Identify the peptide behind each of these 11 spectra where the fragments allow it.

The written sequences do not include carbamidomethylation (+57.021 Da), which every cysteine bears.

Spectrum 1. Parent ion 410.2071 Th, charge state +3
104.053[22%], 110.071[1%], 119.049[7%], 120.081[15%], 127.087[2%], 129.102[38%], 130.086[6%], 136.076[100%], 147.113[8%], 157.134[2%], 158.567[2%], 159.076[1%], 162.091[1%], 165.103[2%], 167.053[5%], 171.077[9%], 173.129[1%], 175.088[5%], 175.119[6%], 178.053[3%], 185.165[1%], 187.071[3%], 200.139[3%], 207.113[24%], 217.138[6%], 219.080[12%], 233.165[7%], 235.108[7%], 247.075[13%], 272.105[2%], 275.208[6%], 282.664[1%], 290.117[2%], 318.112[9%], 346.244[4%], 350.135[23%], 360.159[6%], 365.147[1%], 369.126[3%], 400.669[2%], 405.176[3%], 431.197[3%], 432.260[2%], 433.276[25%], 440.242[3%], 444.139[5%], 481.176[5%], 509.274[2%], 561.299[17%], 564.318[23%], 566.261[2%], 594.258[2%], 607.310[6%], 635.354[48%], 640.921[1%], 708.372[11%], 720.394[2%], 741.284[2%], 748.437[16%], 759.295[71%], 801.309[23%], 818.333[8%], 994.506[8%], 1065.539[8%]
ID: YADMLAMSAKK (99%)
What each peak is: imm. Y at 136.076; y6 at 635.354; y1-H2O at 129.102; y4 at 433.276; a2 at 207.113; y5 at 564.318; b3 at 350.135; imm. M at 104.053; y7 at 748.437; internal DM at 247.075; internal MS at 219.080; internal ADM at 318.112; y10 at 1065.539; y1 at 147.113; y9 at 994.506; b2 at 235.108; internal DML at 360.159; y2 at 275.208; y1-NH3 at 130.086; b4 at 481.176; y3 at 346.244; y8++ at 440.242; internal ADML at 431.197; internal AD at 187.071; internal AK at 200.139; internal AMS at 290.117; a5 at 566.261; internal AMS-H2O at 272.105; b5 at 594.258; y5++ at 282.664; internal SA at 159.076

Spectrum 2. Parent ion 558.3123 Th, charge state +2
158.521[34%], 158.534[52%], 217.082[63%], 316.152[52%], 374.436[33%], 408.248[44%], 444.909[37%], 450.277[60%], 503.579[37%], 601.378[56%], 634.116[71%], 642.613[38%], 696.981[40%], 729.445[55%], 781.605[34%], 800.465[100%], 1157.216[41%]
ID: SEVAQKVQAR (90%)
What each peak is: y7 at 800.465; b2 at 217.082; y8++ at 450.277; y5 at 601.378; y6 at 729.445; b3 at 316.152

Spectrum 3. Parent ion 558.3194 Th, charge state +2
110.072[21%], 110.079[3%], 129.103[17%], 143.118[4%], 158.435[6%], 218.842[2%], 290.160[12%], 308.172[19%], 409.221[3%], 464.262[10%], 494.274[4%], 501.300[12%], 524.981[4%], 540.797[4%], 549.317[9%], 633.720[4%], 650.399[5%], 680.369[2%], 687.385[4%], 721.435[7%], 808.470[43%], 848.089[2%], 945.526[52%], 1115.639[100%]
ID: GLHSAFTVRK (90%)
What each peak is: parent at 1115.639; y8 at 945.526; y7 at 808.470; imm. H at 110.072; b3 at 308.172; y1-H2O at 129.103; b3-H2O at 290.160; y8-H2O++ at 464.262; parent-H2O++ at 549.317; y6 at 721.435; y5 at 650.399; a2 at 143.118; internal LHSA at 409.221

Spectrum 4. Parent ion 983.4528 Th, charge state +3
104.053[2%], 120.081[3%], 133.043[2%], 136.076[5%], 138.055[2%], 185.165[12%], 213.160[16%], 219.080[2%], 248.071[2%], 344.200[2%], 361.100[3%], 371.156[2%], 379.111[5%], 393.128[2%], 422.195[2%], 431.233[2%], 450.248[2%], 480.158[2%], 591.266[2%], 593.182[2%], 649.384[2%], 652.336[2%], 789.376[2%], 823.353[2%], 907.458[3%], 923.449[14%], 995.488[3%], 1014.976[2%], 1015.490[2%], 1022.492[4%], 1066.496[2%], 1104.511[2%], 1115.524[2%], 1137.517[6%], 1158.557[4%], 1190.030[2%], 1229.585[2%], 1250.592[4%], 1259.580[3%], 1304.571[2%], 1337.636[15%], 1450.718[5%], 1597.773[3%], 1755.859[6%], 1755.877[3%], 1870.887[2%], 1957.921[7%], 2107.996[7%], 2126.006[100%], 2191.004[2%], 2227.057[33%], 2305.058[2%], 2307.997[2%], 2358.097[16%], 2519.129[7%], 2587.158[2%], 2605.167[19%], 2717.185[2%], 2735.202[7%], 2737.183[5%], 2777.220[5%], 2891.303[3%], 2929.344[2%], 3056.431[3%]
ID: LVMSCMTPASDGTFISIDDEEAKQFR (99%)
What each peak is: y19 at 2126.006; y20 at 2227.057; y23 at 2605.167; b2 at 213.160; y21 at 2358.097; y11 at 1337.636; a2 at 185.165; y19-H2O at 2107.996; y17 at 1957.921; y15 at 1755.859; y9 at 1137.517; internal MSC at 379.111; y12 at 1450.718; y10 at 1250.592; y8 at 1022.492; y22++ at 1259.580; imm. F at 120.081; y7 at 907.458; internal MSC-H2O at 361.100; y13 at 1597.773; internal SCMT at 480.158; b3 at 344.200; y23-H2O at 2587.158; y3 at 450.248; internal SC at 248.071; imm. M at 104.053; y18++ at 1014.976; b5 at 591.266; internal PASD at 371.156; y16 at 1870.887; b4 at 431.233; y5 at 649.384; internal CMT at 393.128; internal MS at 219.080; imm. C(cam) at 133.043; b7 at 823.353

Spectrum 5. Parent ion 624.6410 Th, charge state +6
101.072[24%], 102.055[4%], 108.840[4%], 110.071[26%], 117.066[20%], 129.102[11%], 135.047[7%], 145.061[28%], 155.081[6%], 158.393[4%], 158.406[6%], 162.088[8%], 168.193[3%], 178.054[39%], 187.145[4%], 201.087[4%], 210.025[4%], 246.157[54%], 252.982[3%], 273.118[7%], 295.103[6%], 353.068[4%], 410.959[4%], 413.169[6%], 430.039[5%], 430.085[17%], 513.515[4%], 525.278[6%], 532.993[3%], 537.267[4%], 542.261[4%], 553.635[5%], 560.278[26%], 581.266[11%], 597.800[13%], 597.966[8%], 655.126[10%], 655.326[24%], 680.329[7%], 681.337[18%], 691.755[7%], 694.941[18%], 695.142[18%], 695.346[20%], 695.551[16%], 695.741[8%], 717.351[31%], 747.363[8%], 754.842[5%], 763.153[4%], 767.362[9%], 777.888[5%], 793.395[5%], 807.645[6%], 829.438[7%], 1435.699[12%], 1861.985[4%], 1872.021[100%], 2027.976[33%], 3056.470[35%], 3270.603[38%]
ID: SGQAETLADHEGRHLLPSVVHYQQQGHSVGYDAR (90%)
What each peak is: y2 at 246.157; y29 at 3270.603; y27 at 3056.470; y18 at 2027.976; b2 at 145.061; imm. H at 110.071; imm. Q at 101.072; a2 at 117.066; y25++ at 1435.699; y5 at 581.266; y7 at 767.362; y6 at 680.329; b3 at 273.118; y13++ at 754.842; imm. E at 102.055

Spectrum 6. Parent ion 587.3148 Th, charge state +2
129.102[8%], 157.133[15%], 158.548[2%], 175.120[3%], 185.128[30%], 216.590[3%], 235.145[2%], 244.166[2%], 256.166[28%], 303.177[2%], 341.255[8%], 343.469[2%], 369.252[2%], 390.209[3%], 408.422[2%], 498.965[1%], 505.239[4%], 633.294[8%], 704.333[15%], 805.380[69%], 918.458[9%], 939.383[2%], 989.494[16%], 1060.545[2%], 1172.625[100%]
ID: LAAITAQDSQR (99%)
What each peak is: y7 at 805.380; b2 at 185.128; b3 at 256.166; y9 at 989.494; a2 at 157.133; y6 at 704.333; y8 at 918.458; y5 at 633.294; a4 at 341.255; y4 at 505.239; y1 at 175.120; y3 at 390.209; y10 at 1060.545; b4 at 369.252; y2 at 303.177

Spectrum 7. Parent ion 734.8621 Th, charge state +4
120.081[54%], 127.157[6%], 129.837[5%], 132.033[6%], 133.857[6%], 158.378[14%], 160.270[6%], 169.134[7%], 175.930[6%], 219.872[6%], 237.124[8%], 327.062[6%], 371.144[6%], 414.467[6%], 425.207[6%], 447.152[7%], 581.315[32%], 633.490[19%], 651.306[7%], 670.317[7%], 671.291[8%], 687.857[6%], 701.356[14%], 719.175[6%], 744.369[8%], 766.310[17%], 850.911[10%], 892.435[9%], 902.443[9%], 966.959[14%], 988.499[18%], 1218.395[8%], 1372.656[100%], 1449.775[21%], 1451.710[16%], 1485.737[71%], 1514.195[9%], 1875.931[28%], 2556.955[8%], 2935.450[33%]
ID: NADHAEQPVVNYLLAAEAAQQRGDEAR (60%); or another sequence or form (40%)
What each peak is: y13 at 1372.656; y14 at 1485.737; y17 at 1875.931; b7 at 766.310

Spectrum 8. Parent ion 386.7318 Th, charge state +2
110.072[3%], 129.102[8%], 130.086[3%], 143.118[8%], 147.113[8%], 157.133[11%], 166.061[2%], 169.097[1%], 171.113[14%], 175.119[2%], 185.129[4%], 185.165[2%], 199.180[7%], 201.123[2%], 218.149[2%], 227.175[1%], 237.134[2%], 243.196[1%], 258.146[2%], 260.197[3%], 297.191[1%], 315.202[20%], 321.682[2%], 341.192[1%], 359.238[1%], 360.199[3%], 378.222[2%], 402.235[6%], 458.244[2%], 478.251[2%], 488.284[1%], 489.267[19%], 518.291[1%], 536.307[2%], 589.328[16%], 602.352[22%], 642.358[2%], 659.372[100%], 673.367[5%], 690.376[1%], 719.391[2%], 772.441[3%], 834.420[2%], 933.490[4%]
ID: IGLSSPAK (99%)
What each peak is: y7 at 659.372; y6 at 602.352; y3 at 315.202; y5 at 489.267; b2 at 171.113; y1-H2O at 129.102; y1 at 147.113; a2 at 143.118; y4 at 402.235; y1-NH3 at 130.086; y2 at 218.149; y2-NH3 at 201.123; parent-NH3++ at 378.222; internal GLS at 258.146; internal PA at 169.097; y3-H2O at 297.191

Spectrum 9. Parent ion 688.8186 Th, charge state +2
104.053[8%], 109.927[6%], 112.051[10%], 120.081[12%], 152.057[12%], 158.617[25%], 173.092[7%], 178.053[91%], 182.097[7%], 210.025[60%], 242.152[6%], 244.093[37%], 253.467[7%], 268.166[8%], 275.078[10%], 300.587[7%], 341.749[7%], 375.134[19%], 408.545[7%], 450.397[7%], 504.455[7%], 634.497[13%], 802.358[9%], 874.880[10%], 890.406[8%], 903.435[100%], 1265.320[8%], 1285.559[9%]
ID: NEMVPGVEGGMTR (90%)
What each peak is: y9 at 903.435; b2 at 244.093; b3 at 375.134; imm. M at 104.053

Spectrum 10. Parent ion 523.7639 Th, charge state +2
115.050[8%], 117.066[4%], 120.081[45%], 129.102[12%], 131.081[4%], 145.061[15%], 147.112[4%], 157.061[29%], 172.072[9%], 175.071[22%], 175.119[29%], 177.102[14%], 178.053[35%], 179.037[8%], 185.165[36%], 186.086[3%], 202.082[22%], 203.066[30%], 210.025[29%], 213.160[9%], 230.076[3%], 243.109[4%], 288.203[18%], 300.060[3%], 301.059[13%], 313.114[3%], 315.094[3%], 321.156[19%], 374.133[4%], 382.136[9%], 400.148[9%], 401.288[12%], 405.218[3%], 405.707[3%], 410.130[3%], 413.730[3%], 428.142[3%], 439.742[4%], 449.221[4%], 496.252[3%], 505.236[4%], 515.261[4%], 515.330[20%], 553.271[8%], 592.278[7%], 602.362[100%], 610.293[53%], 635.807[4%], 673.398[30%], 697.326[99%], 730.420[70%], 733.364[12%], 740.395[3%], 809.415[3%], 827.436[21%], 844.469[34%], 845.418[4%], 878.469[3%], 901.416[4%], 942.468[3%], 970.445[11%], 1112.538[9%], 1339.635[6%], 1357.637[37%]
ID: SDNGASNLLR (99%)
What each peak is: y5 at 602.362; y7 at 730.420; y8 at 844.469; y6 at 673.398; b2 at 203.066; y1 at 175.119; a2 at 175.071; y8-NH3 at 827.436; y4 at 515.330; y2 at 288.203; y3 at 401.288; internal NGA at 243.109; b4 at 374.133; y8-H2O++ at 413.730; y9-NH3 at 942.468; b5-NH3 at 428.142

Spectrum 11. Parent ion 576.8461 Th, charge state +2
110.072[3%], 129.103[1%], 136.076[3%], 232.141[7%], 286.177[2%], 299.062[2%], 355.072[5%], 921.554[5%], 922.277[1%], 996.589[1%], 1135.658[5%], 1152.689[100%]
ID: RIILPVNDGR (60%); or another sequence or form (40%)
What each peak is: parent at 1152.689; y2 at 232.141; b8 at 921.554; y9 at 996.589

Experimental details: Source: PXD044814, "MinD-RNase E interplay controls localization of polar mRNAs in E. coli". Taxonomy: Escherichia coli. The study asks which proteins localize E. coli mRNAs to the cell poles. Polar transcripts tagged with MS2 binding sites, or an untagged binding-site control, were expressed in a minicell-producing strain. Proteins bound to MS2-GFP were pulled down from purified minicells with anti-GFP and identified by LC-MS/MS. The protein sample was treated with trypsin for digestion. The measurements were made on Q Exactive Plus. These are deconvoluted peaks, so an ion of higher charge, the precursor included, can appear at its 1+ m/z.